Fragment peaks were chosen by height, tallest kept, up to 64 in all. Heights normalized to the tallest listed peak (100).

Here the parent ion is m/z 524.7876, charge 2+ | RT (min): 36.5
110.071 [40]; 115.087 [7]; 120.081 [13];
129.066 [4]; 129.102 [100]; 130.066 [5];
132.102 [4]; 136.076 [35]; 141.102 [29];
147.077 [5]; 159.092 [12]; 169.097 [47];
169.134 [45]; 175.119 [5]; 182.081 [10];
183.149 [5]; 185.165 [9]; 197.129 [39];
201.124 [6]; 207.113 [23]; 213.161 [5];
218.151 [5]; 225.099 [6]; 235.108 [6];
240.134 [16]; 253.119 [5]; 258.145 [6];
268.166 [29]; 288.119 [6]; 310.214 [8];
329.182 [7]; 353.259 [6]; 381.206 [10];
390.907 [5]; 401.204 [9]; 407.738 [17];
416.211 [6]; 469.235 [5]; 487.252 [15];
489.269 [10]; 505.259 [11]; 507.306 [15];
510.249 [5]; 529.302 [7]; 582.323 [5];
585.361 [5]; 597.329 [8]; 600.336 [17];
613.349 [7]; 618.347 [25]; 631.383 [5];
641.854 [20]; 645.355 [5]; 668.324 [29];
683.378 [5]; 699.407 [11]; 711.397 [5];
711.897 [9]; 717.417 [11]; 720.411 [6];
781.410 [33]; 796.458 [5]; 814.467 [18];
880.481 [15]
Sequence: APVISAEKAY (very strong, 99%)
Modified residues: none
Formula: C48H77N11O15
Monoisotopic mass: 1047.5601 Da
Bonds covered: 6 of 9
Residues the ladder does not order: S5-K8
Peaks accounted for: 169.097 = b2, 136.076 = imm Y, 781.410 = y7, 268.166 = b3, 141.102 = a2, 668.324 = y6, 880.481 = y8, 182.081 = y1, 489.269 = y9^2+, 401.204 = internal ISAE, 310.214 = internal PVI, 597.329 = internal PVISAE, 329.182 = internal AEK, 235.108 = y2-18, 288.119 = internal SAE, 796.458 = b8, 253.119 = y2

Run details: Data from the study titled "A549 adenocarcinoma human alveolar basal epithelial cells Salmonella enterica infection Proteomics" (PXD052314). Species listed for the study: Escherichia coli and Homo sapiens. The sample: strain: A549; material: cells. A protease was not used on the sample before the peptides were measured. Instrument: Orbitrap Exploris 480 (fragmentation by HCD).